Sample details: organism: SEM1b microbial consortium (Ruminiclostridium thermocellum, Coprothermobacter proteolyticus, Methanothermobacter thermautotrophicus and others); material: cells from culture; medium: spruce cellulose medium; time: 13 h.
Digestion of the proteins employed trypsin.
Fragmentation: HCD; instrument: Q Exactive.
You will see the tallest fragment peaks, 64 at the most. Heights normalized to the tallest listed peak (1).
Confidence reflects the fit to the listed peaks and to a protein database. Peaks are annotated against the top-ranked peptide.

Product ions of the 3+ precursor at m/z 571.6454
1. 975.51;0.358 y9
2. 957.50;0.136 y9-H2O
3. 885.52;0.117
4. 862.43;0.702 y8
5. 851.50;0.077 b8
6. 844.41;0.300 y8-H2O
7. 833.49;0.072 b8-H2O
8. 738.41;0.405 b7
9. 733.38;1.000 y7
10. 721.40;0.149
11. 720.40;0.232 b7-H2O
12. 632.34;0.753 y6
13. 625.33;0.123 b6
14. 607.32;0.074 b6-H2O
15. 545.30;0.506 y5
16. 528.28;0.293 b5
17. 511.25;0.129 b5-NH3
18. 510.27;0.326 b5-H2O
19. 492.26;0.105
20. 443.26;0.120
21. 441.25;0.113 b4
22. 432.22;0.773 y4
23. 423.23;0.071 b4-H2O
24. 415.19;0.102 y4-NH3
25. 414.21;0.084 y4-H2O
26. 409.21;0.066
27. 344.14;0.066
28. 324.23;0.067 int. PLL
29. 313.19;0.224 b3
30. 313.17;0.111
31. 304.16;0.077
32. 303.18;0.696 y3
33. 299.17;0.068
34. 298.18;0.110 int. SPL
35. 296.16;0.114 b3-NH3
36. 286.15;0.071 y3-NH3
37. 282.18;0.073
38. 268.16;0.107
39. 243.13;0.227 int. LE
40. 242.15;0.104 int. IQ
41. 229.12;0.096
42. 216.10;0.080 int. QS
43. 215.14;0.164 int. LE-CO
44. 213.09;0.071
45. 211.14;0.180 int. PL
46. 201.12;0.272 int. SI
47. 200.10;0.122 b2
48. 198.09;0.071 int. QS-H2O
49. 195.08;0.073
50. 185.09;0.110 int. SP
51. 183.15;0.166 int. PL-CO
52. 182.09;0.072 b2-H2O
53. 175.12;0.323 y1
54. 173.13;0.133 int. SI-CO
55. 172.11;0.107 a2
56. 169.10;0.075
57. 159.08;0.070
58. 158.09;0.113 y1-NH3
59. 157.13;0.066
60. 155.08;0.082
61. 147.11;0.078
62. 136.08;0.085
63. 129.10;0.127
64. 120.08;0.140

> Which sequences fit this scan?
QAIQSPLLETSIEGAR
Posterior probability: 99%